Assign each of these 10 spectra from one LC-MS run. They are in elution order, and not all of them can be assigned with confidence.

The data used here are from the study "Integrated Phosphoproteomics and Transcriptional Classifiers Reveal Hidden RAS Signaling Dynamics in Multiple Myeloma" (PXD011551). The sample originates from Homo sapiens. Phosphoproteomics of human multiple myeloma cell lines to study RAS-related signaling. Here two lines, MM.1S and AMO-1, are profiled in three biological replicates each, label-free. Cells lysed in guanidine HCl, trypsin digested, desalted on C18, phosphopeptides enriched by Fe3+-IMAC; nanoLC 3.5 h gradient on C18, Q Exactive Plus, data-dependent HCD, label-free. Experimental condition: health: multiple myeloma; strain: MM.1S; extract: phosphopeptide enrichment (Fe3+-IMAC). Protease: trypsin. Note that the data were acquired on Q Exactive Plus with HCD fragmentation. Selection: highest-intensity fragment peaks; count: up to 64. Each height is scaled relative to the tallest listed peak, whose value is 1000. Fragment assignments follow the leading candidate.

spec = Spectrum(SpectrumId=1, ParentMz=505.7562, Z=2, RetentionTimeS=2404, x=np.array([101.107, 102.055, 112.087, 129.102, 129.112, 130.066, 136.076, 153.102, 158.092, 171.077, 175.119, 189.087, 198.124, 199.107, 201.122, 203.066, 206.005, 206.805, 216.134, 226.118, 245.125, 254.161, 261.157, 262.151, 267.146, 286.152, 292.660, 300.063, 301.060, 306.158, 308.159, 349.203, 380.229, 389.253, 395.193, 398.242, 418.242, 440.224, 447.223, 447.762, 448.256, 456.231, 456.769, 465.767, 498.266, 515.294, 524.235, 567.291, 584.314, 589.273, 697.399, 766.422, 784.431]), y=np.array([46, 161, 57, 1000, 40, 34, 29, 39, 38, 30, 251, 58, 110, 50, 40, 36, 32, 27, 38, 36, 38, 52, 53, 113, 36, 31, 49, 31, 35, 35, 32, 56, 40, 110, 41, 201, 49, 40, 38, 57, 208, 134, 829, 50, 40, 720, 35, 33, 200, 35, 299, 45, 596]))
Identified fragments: 456.77: precursor-H3PO4²⁺; 515.29: y(5); 784.43: y(8)-H3PO4; 697.40: y(7)-H3PO4; 175.12: y(1); 398.24: b(4)-H3PO4; 584.31: y(6)-H3PO4; 262.15: y(2); 198.12: b(2)-H2O; 112.09: imm(R-NH3); 349.20: y(7)-H3PO4²⁺; 199.11: b(2)-NH3; 292.66: y(6)-H3PO4²⁺; 418.24: y(4); 101.11: a(1); 498.27: y(5)-NH3; 201.12: internal SL; 158.09: y(1)-NH3; 216.13: b(2); 245.13: y(2)-NH3
Putative peptide: KSLS[Phospho]PGVSR
Confidence: 0.99
Molecular formula: C39H72N13O16P
Intensity explained: 59%
Order not shown by the fragments: K1-S2, L3-S4, G6-V7

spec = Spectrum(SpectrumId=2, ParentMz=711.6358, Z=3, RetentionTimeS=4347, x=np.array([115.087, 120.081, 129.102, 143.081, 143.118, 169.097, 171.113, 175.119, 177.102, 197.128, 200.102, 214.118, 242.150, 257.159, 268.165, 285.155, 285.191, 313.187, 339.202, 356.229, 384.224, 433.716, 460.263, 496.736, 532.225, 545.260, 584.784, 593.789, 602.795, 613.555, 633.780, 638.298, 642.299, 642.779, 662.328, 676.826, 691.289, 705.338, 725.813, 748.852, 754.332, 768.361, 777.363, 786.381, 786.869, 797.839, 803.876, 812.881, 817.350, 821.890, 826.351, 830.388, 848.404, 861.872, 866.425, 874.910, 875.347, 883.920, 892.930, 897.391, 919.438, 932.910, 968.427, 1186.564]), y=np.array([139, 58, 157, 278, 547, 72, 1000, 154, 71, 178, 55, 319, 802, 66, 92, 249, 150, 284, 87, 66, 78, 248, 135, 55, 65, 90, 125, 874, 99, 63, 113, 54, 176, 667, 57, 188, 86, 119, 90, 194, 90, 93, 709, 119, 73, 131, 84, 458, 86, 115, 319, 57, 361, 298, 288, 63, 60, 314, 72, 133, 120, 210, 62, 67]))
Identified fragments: 171.11: b(2); 593.79: y(11)-H3PO4²⁺; 242.15: b(3); 642.78: y(11)²⁺; 143.12: a(2); 214.12: internal AAA; 826.35: y(16)-H3PO4²⁺; 861.87: y(17)-H3PO4²⁺; 866.43: y(7); 313.19: b(4); 143.08: internal AA; 285.16: internal AAAA; 433.72: y(7)²⁺; 932.91: y(19)-H3PO4²⁺; 175.12: y(1); 285.19: a(4); 115.09: internal AA-CO; 460.26: y(3); 897.39: y(18)-H3PO4²⁺; 797.84: y(15)-H3PO4²⁺; 725.81: y(13)-H3PO4²⁺; 754.33: y(14)-H3PO4²⁺; 545.26: y(10)-H3PO4²⁺; 384.22: b(5); 1186.56: y(11)-H3PO4; 356.23: a(5); 968.43: y(20)-H3PO4²⁺; 875.35: y(16)²⁺; 200.10: internal AAG; 496.74: y(9)-H3PO4²⁺
Putative peptide: VAAAAGSGPS[Phospho]PPGS[Phospho]PGHDRER
Confidence: 0.99
Molecular formula: C81H131N29O35P2
Intensity explained: 62%
Order not shown by the fragments: V1-A2, G6-S10, P11-S14, P15-D18, R19-E20

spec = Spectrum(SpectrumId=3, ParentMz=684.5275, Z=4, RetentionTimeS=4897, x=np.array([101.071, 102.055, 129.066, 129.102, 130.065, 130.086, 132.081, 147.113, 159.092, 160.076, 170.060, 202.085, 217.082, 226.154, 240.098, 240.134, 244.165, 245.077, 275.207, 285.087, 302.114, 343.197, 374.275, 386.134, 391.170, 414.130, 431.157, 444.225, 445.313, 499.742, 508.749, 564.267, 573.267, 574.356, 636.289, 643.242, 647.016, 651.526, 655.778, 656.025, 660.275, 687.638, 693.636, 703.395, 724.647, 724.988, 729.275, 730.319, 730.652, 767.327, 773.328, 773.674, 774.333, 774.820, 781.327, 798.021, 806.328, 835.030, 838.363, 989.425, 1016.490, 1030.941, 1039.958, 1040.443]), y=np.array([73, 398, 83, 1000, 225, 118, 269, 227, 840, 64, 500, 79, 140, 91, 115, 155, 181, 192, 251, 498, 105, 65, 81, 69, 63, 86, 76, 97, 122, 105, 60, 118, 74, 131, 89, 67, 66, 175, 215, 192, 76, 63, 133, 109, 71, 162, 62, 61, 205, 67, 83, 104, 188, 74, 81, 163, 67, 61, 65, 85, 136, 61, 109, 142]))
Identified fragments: 129.10: y(1)-H2O; 159.09: imm(W); 102.06: imm(E); 275.21: y(2); 147.11: y(1); 1016.49: y(9)-H3PO4; 574.36: y(5); 445.31: y(4); 130.09: y(1)-NH3; 1039.96: y(19)-H3PO4²⁺; 703.40: y(6); 302.11: b(2); 444.23: y(8)-H3PO4²⁺; 989.43: y(18)-H3PO4²⁺; 374.28: y(3); 431.16: b(3); 573.27: y(10)-H3PO4²⁺; 101.07: imm(Q); 643.24: b(5)-NH3; 838.36: y(15)-H3PO4²⁺; 343.20: y(6)-H2O²⁺; 729.28: b(6)-H2O; 508.75: y(9)-H3PO4²⁺
Putative peptide: WDEQTSNTKGDDDEES[Phospho]DEEAVKK
Confidence: 0.99
Molecular formula: C107H164N29O53P
Intensity explained: 44%
Order not shown by the fragments: W1-D2, Q4-D17

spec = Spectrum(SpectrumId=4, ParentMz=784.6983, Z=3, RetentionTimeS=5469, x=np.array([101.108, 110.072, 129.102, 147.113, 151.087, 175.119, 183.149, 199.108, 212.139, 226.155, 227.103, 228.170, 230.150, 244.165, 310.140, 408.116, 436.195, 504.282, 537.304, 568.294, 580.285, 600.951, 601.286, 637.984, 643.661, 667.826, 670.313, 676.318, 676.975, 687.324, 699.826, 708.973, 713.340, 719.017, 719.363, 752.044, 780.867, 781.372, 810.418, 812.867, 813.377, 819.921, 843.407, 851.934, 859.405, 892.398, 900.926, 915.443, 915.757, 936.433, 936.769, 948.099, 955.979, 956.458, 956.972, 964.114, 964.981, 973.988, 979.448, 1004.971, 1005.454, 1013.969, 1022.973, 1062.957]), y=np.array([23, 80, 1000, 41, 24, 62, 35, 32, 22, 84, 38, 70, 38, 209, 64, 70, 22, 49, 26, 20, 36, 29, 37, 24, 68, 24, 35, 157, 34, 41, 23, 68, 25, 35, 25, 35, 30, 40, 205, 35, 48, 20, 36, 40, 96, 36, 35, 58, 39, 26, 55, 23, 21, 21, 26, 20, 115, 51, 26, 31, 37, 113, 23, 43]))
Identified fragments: 129.10: y(1)-H2O; 244.17: y(2); 810.42: y(15)-H3PO4²⁺; 1013.97: y(18)-H3PO4²⁺; 859.41: y(15)²⁺; 226.16: y(2)-H2O; 110.07: imm(H); 408.12: internal PET[Phospho]; 228.17: b(2); 708.97: y(18)³⁺; 504.28: y(4); 1062.96: y(18)²⁺; 147.11: y(1); 900.93: y(16)-H3PO4²⁺; 752.04: precursor-H3PO4³⁺; 537.30: b(5)-H3PO4; 101.11: imm(K)
Putative peptide: VKPET[Phospho]PPRQSHSGSIS[Phospho]PYPK
Confidence: 0.55
Other contenders: VKPET[Phospho]PPRQSHS[Phospho]GSISPYPK (confidence 0.15); VKPET[Phospho]PPRQSHSGS[Phospho]ISPYPK (confidence 0.10); VKPET[Phospho]PPRQS[Phospho]HSGSISPYPK (confidence 0.05)
Same sequence; the site is what is uncertain.

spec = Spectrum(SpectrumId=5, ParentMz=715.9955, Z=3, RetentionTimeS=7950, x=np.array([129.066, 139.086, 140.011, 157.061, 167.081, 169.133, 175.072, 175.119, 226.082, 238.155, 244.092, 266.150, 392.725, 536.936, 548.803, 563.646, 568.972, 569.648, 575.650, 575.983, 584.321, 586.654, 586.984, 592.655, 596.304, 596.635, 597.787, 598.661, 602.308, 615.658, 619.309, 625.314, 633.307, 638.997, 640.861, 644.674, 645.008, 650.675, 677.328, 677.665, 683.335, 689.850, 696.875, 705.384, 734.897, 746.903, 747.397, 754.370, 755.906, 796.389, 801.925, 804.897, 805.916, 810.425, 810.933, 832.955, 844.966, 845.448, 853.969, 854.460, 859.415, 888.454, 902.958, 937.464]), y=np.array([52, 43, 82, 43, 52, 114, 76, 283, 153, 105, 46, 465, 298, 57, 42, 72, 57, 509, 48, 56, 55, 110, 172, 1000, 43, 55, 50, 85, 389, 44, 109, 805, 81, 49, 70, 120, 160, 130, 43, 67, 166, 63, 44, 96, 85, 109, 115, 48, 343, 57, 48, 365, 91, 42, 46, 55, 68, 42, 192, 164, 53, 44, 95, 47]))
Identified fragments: 602.31: y(15)³⁺; 804.90: y(13)²⁺; 755.91: y(13)-H3PO4²⁺; 392.73: y(6)²⁺; 175.12: y(1); 853.97: y(15)-H3PO4²⁺; 683.34: precursor-H3PO4³⁺; 705.38: y(12)-H3PO4²⁺; 902.96: y(15)²⁺; 633.31: y(10)²⁺; 175.07: b(2); 640.86: y(11)-H3PO4²⁺; 689.85: y(11)²⁺; 796.39: y(13)-NH3²⁺; 584.32: y(10)-H3PO4²⁺; 597.79: y(9)²⁺; 754.37: y(12)²⁺; 937.46: y(16)-H3PO4²⁺; 244.09: b(3)-H3PO4; 157.06: b(2)-H2O; 548.80: y(9)-H3PO4²⁺
Putative peptide: SSS[Phospho]PVTELASRS[Phospho]PIRQDR
Confidence: 0.65
Other contenders: SSS[Phospho]PVTELAS[Phospho]RSPIRQDR (confidence 0.30)
Same sequence; the site is what is uncertain.

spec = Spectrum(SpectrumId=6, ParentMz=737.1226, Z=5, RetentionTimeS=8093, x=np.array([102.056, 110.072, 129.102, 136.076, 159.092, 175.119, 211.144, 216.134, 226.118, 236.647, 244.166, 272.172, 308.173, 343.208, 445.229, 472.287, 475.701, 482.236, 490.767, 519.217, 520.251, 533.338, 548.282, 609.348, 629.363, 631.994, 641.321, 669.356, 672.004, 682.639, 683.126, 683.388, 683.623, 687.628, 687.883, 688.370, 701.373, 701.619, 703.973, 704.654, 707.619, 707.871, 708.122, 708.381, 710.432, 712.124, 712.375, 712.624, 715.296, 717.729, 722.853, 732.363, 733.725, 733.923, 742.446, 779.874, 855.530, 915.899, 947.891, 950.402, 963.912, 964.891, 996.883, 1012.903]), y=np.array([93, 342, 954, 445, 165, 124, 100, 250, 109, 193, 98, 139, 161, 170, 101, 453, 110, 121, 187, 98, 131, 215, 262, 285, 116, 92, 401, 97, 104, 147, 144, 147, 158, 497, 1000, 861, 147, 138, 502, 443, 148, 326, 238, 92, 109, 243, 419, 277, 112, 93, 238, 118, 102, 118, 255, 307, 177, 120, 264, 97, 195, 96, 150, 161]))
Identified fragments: 472.29: y(4); 136.08: imm(Y); 641.32: y(10)²⁺; 110.07: imm(H); 779.87: y(12)²⁺; 609.35: y(5); 548.28: y(9)²⁺; 722.85: y(11)²⁺; 963.91: b(18)-H3PO4²⁺; 236.65: y(4)²⁺; 490.77: y(8)²⁺; 159.09: imm(W); 1012.90: b(18)²⁺; 308.17: b(3); 520.25: y(12)³⁺; 175.12: y(1); 482.24: y(11)³⁺; 733.92: precursor-NH3⁵⁺ 13C; 475.70: b(9)²⁺; 733.73: precursor-NH3⁵⁺; 445.23: b(4); 519.22: b(10)²⁺; 950.40: b(9); 102.06: imm(E)
Putative peptide: IGHHSTSDDSSAYRS[Phospho]VDEVNYWDKQDHPISR
Confidence: 0.35
Other contenders: IGHHSTSDDSS[Phospho]AYRSVDEVNYWDKQDHPISR (confidence 0.35); IGHHSTSDDS[Phospho]SAYRSVDEVNYWDKQDHPISR (confidence 0.15)
Same sequence; the site is what is uncertain.

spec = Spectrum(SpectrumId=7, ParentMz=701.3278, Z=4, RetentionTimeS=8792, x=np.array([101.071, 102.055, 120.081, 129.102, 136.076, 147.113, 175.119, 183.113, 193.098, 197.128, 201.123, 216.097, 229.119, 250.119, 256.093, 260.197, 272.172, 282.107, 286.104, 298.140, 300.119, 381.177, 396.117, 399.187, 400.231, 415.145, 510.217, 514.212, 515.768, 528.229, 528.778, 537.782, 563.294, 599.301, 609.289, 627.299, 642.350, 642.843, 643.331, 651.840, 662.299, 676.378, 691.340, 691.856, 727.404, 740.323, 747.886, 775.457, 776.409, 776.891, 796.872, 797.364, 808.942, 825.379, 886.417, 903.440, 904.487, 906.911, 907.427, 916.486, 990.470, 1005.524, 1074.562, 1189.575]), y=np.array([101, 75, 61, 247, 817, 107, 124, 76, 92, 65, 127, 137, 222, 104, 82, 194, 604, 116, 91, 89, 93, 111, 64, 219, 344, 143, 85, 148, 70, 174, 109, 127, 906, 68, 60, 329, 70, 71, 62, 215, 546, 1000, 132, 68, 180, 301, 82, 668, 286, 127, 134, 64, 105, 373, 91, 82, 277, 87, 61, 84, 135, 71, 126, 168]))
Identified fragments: 136.08: imm(Y); 662.30: y(6); 825.38: b(15)²⁺; 740.32: b(13)²⁺; 129.10: y(1)-H2O; 260.20: y(2); 990.47: y(9); 796.87: b(14)²⁺; 381.18: internal PPEG; 147.11: y(1); 101.07: imm(Q); 886.42: y(8)-NH3; 906.91: b(16)²⁺; 903.44: y(8); 747.89: b(14)-H3PO4²⁺; 102.06: imm(E)
Putative peptide: VKRGT[Phospho]S[Phospho]PRPPEGGLGYSQLGDDDLK
Confidence: 0.90
Molecular formula: C113H186N34O45P2
Intensity explained: 28%
Order not shown by the fragments: V1-G13, Q18-L19, G20-D23

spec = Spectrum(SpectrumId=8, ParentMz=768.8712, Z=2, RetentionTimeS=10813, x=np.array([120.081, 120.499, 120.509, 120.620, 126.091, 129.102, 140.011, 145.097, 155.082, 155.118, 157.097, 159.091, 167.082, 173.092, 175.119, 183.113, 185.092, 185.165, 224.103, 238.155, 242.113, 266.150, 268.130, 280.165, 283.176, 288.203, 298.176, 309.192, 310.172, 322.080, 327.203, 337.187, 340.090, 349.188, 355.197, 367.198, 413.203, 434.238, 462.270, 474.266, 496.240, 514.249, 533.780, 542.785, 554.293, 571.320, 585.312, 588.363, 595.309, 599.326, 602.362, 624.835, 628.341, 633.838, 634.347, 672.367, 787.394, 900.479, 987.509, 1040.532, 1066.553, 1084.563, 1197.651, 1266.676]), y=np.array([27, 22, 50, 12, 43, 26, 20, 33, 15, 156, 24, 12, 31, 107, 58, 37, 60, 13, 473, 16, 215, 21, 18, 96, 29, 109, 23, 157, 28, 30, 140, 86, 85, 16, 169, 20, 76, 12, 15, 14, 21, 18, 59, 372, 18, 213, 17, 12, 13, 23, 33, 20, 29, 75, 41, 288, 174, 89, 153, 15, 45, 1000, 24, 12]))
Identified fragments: 1084.56: y(10); 542.79: y(10)²⁺; 672.37: y(6); 242.11: b(3)-H3PO4; 571.32: y(5); 787.39: y(7); 355.20: b(4)-H3PO4; 987.51: y(9); 288.20: y(2); 173.09: b(2); 280.17: internal LPS-H2O; 900.48: y(8); 340.09: b(3); 413.20: internal PSLD; 633.84: y(12)-H3PO4²⁺; 185.09: internal PS; 533.78: y(10)-H2O²⁺; 175.12: y(1); 1066.55: y(10)-H2O; 145.10: a(2); 167.08: internal PS-H2O; 322.08: b(3)-H2O; 157.10: internal PS-CO; 1197.65: y(11); 298.18: internal LPS; 599.33: y(11)²⁺; 514.25: internal PSLDT; 554.29: y(5)-NH3; 155.08: b(2)-H2O; 474.27: y(4); 1266.68: y(12)-H3PO4
Putative peptide: ATS[Phospho]LPSLDTPGELR
Confidence: 0.99
Molecular formula: C62H106N17O26P
Intensity explained: 69%
Order not shown by the fragments: A1-T2, G11-E12

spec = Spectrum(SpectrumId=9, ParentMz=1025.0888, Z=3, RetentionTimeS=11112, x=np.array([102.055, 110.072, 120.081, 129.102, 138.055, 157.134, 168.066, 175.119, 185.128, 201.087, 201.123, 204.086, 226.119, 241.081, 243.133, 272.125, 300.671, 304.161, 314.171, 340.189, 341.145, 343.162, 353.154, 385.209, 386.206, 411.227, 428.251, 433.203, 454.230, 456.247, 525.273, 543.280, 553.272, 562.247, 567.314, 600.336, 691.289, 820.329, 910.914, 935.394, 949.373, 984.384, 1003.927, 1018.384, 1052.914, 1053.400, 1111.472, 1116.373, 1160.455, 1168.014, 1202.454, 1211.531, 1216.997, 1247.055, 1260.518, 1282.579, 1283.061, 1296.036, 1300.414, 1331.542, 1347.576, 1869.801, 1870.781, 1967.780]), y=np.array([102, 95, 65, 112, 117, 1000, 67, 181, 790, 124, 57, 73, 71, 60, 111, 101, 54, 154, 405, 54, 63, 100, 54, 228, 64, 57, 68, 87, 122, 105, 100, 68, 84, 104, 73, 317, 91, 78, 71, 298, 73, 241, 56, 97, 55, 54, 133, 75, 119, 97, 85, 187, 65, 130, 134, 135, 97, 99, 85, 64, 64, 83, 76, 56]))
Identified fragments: 157.13: a(2); 185.13: b(2); 314.17: b(3); 984.38: y(16)-H3PO4²⁺; 385.21: b(4); 175.12: y(1); 304.16: y(2); 1260.52: y(21)-H3PO4²⁺; 201.09: internal EA; 1160.46: y(19)-H3PO4²⁺; 243.13: internal LE; 456.25: b(5); 562.25: y(4); 102.06: imm(E); 272.13: internal EAA; 1296.04: y(22)-H3PO4²⁺; 110.07: imm(H); 691.29: y(5); 433.20: y(3); 1300.41: y(10)-H3PO4; 820.33: y(6); 1116.37: y(8); 949.37: y(7); 428.25: a(5); 543.28: b(6); 1217.00: y(20)-H3PO4²⁺; 1331.54: y(23)-H3PO4²⁺; 201.12: internal SL; 1052.91: y(17)-H3PO4²⁺; 353.15: internal SQH
Putative peptide: ALEAASLSQHPPSLC[Carbamidomethyl]IS[Phospho]DS[Phospho]EEEEEER
Confidence: 0.95
Molecular formula: C119H191N33O56P2S
Intensity explained: 60%
Order not shown by the fragments: A1-L2, L7-D18

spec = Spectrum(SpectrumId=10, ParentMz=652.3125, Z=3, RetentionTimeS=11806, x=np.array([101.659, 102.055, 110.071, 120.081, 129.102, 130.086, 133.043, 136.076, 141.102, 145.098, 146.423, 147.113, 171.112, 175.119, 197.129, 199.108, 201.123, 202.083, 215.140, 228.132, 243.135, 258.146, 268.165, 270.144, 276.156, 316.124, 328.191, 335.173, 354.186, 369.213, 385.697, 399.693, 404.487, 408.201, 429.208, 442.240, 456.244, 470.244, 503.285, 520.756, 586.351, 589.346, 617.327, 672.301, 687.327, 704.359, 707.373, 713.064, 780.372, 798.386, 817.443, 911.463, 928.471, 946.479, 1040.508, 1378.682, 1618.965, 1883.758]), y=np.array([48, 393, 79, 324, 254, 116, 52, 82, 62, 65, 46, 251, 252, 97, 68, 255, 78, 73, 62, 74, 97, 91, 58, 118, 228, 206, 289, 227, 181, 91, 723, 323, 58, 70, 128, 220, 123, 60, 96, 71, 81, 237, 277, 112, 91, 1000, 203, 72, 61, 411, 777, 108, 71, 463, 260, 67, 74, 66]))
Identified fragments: 704.36: y(6); 817.44: y(7); 946.48: y(8); 798.39: b(8)-H3PO4; 102.06: imm(E); 617.33: y(5); 1040.51: b(10)-H3PO4; 199.11: b(2); 129.10: y(1)-H2O; 171.11: a(2); 147.11: y(1); 276.16: y(2); 316.12: internal SNN; 429.21: internal LSNN; 456.24: b(5); 270.14: b(3); 130.09: y(1)-NH3; 911.46: b(9)-H3PO4; 243.14: internal LE; 503.29: y(4); 369.21: b(4); 258.15: y(2)-H2O; 687.33: y(6)-NH3; 201.12: internal SI; 228.13: internal NL; 202.08: internal SN; 928.47: y(8)-H2O; 215.14: internal LE-CO; 268.17: internal PAV; 133.04: imm(C(cam))
Putative peptide: TPAVSIS[Phospho]C[Carbamidomethyl]LELSNNLEK
Confidence: 0.90
Other contenders: TPAVS[Phospho]ISC[Carbamidomethyl]LELSNNLEK (confidence 0.05)
Same sequence; the site is what is uncertain.
Molecular formula: C79H136N21O32PS
Intensity explained: 62%
Order not shown by the fragments: T1-P2, I6-L9, N14-L15